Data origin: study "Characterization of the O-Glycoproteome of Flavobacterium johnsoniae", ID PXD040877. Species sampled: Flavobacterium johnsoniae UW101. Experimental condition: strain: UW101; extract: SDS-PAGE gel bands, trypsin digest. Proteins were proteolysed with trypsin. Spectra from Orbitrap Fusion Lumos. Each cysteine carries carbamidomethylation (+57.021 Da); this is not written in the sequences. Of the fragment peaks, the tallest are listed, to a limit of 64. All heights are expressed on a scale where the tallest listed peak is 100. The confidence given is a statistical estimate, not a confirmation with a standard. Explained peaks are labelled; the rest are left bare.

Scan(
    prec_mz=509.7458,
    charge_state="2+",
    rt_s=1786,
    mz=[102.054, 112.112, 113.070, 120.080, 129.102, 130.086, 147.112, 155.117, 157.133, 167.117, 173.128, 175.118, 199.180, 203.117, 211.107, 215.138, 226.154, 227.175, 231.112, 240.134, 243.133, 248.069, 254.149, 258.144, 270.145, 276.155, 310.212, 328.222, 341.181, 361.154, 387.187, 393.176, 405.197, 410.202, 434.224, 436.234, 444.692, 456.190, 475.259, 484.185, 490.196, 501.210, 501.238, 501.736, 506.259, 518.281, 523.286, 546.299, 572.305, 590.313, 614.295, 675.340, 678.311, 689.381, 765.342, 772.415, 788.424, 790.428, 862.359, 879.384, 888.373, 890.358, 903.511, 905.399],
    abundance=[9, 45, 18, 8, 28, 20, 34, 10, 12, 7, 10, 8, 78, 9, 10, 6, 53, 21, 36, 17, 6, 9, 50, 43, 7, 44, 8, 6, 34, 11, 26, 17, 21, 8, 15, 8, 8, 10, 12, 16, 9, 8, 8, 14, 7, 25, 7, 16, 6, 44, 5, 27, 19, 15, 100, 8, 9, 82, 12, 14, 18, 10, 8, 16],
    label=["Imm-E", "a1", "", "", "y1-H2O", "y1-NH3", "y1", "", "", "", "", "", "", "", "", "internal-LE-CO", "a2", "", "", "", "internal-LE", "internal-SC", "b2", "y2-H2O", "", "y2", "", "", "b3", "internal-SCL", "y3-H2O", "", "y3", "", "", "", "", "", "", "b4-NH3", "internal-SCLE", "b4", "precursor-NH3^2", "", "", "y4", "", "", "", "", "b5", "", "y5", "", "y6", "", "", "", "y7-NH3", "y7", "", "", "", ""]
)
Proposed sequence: (+26.02)-LNSCLEEK
Estimated probability: 85%
Mods: an acetaldehyde adduct on the N-terminus; Monoisotopic mass: 1017.4801 Da; Mass error: -3.0 ppm; Cleavages seen: 7 of 7; Species: Flavobacterium johnsoniae